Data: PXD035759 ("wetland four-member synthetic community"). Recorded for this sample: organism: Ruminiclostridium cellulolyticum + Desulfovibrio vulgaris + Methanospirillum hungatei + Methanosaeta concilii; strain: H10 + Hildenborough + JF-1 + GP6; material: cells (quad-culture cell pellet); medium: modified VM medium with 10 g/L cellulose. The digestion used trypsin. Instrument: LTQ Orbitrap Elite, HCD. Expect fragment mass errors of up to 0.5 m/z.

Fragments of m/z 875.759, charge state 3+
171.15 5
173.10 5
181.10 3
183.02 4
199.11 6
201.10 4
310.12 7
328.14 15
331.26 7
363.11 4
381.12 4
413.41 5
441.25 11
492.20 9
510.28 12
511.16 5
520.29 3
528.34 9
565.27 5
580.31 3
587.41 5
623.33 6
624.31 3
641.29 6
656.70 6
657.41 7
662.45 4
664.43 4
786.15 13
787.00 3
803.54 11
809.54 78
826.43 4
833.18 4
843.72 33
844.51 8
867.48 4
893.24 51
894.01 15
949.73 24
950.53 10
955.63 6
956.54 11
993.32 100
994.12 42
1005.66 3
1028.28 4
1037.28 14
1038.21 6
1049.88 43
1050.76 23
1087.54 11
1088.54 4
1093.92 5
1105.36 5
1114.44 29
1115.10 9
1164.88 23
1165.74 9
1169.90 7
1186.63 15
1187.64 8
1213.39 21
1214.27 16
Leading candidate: EAPTEISIVDEEGNPILAGDEDRR
Conf.: fairly confident, 90%
Mods: none | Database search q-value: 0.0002 | Protein match: Glycoside hydrolase family 43 (Ccel_2614, B8I6V0) | Protein's organism: Ruminiclostridium cellulolyticum
Annotation: 173.10 (a2), 183.02 (b2-18), 201.10 (b2), 331.26 (y2), 381.12 (b4-18), 510.28 (b5-18), 511.16 (b5-18 iso1), 528.34 (b5), 623.33 (b6-18), 641.29 (b6), 786.15 (y14^2), 809.54 (y22^3), 843.72 (y15^2), 893.24 (y16^2), 949.73 (y17^2), 993.32 (y18^2), 1049.88 (y19^2), 1114.44 (y20^2), 1164.88 (y21^2), 1213.39 (y22^2)